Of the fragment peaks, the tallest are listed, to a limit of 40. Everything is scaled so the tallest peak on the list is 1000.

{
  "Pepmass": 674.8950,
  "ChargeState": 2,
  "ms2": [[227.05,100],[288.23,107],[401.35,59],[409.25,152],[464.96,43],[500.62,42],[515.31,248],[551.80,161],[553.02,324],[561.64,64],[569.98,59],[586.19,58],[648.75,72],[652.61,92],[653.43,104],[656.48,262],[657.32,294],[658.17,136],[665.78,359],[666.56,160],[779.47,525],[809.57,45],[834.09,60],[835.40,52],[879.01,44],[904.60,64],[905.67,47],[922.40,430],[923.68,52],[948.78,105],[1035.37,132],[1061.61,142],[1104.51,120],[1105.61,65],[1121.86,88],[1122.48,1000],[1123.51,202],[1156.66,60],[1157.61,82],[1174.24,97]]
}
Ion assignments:
288.23 y2
401.35 y3
515.31 y4
779.47 y6
922.40 y7
1035.37 y8
1122.48 y9
561.64 y9(2+)
227.05 b2
1061.61 b9
904.60 y7-H2O
1104.51 y9-H2O
553.02 y9-H2O(2+)
409.25 b4-H2O
653.43 b6-H2O
1156.66 b10-H2O
1157.61 b10-NH3
665.78 precursor-H2O(2+)
905.67 y7-H2O iso1
1123.51 y9 iso1
First choice: IISLE(me)TYNLLR [90%]
Mods: methylation on E5 | Elemental formula: C62H105N15O18 | Precursor error: -0.6 ppm | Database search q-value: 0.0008 | Neutral mass: 1347.775 Da | Order not fixed by the main ion series: T6-Y7, L10-R11

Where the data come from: Origin (species): Homo sapiens. For digestion, trypsin was used. Fragments were measured at unit resolution, so match them within 0.5 m/z.